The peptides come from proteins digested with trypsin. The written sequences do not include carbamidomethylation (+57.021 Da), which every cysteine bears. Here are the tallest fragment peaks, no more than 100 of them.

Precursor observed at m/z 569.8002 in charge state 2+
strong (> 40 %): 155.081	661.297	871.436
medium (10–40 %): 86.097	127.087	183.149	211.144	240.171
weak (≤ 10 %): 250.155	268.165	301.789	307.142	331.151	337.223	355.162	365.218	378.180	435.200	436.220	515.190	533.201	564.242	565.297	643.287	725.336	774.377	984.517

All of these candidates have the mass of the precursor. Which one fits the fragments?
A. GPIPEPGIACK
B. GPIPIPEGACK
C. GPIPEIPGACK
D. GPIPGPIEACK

GPIPIPEGACK, candidate B. Count the b and y ions that match: 9 for A, 13 for B, 10 for C and 9 for D.

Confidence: near certain, 99%
Fragment ions:
307.142,y2
378.180,y3
435.200,y4
564.242,y5
661.297,y6
331.151,y6++
774.377,y7
871.436,y8
436.220,y8++
984.517,y9
155.081,b2
268.165,b3
365.218,b4
643.287,y6-H2O
250.155,b3-H2O
127.087,a2
240.171,a3
337.223,a4
183.149,internal-PI-CO
211.144,internal-PI
355.162,internal-PEGA
515.190,internal-PEGAC
565.297,internal-PIPEGA
86.097,immonium L/I